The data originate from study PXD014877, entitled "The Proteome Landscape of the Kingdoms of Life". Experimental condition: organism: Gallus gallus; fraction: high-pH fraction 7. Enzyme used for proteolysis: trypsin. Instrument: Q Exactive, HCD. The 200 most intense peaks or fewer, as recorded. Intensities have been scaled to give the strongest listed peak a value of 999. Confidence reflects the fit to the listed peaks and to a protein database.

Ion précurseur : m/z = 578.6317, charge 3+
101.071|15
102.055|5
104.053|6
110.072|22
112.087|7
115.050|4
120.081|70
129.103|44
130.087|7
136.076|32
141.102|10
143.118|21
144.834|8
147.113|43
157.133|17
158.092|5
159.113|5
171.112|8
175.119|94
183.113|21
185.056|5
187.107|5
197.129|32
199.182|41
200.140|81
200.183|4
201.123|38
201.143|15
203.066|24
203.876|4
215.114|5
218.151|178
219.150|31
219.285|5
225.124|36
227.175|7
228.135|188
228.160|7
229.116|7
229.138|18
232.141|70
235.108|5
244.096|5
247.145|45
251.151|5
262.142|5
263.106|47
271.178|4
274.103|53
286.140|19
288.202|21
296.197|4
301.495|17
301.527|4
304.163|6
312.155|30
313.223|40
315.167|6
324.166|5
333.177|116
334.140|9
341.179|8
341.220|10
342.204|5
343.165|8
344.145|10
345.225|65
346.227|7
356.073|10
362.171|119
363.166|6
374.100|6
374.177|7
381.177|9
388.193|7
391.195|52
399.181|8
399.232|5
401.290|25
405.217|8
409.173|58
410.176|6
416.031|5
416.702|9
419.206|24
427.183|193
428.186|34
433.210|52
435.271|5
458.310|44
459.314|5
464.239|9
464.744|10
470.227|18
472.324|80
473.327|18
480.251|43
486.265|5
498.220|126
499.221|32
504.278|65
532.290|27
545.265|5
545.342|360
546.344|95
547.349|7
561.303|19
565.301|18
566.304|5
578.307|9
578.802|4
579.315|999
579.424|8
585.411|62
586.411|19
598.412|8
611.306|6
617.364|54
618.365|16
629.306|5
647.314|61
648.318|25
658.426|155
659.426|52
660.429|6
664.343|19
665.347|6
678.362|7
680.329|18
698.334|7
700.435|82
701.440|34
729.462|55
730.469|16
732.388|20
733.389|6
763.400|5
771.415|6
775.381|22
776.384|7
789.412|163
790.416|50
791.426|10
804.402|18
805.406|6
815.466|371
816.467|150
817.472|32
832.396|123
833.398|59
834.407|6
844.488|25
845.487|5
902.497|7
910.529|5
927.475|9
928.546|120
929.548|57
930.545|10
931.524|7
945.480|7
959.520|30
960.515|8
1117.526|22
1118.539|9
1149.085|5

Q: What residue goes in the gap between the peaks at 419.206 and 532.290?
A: The spacing comes out at 113.084. That corresponds to leucine or isoleucine (L/I), residue mass 113.084.

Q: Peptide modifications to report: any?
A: None to report.

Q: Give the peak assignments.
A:
mz,ion
175.119,y(1) +R
304.163,y(2) +E
391.195,y(3) +S
504.278,y(4) +L
617.364,y(5) +L
732.388,y(6) +D
789.412,y(7) +G
902.497,y(8) +L
959.520,y(9) +G
419.206,b(3) +RFD
532.290,b(4) +L
647.314,b(5) +D
324.166,b(5)++
775.381,b(6) +Q
388.193,b(6)++
832.396,b(7) +G
416.702,b(7)++
945.480,b(8) +L
1117.526,b(10) +GD
158.092,y(1)-NH3
486.265,y(4)-H2O
629.306,b(5)-H2O
927.475,b(8)-H2O
464.239,b(8)-H2O++
804.402,a(7)
101.071,Q immonium
102.055,E immonium
112.087,R-NH3 immonium
120.081,F immonium
464.744,b(8)-H2O++ isotope
618.365,y(5) isotope
648.318,b(5) isotope
733.389,y(6) isotope
776.384,b(6) isotope
790.416,y(7) isotope
791.426,y(7) 2nd isotope
805.406,a(7) isotope
833.398,b(7) isotope
834.407,b(7) 2nd isotope
960.515,y(9) isotope
1118.539,b(10) isotope

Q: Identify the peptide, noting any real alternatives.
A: RFDLDQGLGDLLSER
Certainty: firm
Probable second peptide in the scan: GGLIDDIALIR (2+), giving b(2) 115.050, b(3) 228.135, y(2) 288.202, b(4) 341.220, y(3) 401.290, y(4) 472.324, y(5) 585.411, y(6) 700.435, y(7) 815.466, y(8) 928.546